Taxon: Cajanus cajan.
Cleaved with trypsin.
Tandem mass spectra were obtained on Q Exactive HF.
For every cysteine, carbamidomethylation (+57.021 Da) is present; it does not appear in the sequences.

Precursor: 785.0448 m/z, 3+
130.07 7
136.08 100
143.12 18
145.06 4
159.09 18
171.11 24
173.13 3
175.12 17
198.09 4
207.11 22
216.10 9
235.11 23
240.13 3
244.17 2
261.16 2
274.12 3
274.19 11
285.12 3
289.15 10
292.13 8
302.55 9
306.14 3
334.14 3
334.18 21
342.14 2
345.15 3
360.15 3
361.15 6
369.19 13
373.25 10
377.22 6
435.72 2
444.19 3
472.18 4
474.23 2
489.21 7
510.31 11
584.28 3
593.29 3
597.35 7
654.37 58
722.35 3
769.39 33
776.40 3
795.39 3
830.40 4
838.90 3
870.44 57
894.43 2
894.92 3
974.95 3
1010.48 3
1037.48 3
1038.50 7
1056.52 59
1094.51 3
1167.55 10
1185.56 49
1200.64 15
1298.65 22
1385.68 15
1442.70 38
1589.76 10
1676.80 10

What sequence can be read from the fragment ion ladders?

Precursor record: m/z 785.0448 | charge 3+ | neutral mass 2352.113 Da.

y ions: C-terminus first, starting mass water plus a proton (19.018):
y1 175.12: +156.10 = R
y2 274.19: +99.07 = V
y3 373.25: +99.06 = V
y4 510.31: +137.06 = H
y5 597.35: +87.04 = S
y6 654.37: +57.02 = G
y7 769.39: +115.02 = D
y8 870.44: +101.05 = T
y9 1056.52: +186.08 = W
y10 1185.56: +129.04 = E
y11 1298.65: +113.09 = L/I
y12 1385.68: +87.03 = S
y13 1442.70: +57.02 = G
y14 1589.76: +147.06 = F
y15 1676.80: +87.04 = S
Beyond the last y ion, up to the whole peptide (MH+): 676.32 = an unresolved gap

The b series is read from the N-terminus and starts from a proton (1.007):
b2 171.11: +170.10 = a gap that could be A + V, or G + L/I
b3 334.18: +163.07 = Y

Across the two ladders, b 334.18 to the complement of y 1676.80: 343.15 = an unresolved gap

These steps get as far as [170.10 Da]Y[343.15 Da]SFGSLEWTDGSHVVR, leaving the gaps open. Leu and Ile weigh the same, so both are written L.

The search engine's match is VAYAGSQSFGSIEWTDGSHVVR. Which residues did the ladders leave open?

- VA: calculated 170.106, observed 170.10
- AGSQ: calculated 343.149, observed 343.15
Whole peptide: calculated 2352.113 Da, measured 2352.113.

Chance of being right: 99%
Assigned peaks:
136.08,immonium Y
143.12,a(2)
145.06,int GS
159.09,immonium W
171.11,b(2)
175.12,y(1)
198.09,int SQ-H2O
207.11,int AY-CO
216.10,int SQ
235.11,int AY
274.19,y(2)
292.13,int YAG
306.14,int AYA
334.18,b(3)
360.15,int GSQS
373.25,y(3)
435.72,y(8)^2
510.31,y(4)
584.28,y(10)-H2O^2
593.29,y(10)^2
597.35,y(5)
654.37,y(6)
769.39,y(7)
795.39,y(14)^2
830.40,y(15)-NH3^2
838.90,y(15)^2
870.44,y(8)
894.43,y(16)-NH3^2
894.92,y(16)-NH3^2+i
974.95,y(18)^2
1010.48,y(19)^2
1038.50,y(9)-H2O
1056.52,y(9)
1167.55,y(10)-H2O
1185.56,y(10)
1298.65,y(11)
1385.68,y(12)
1442.70,y(13)
1589.76,y(14)
1676.80,y(15)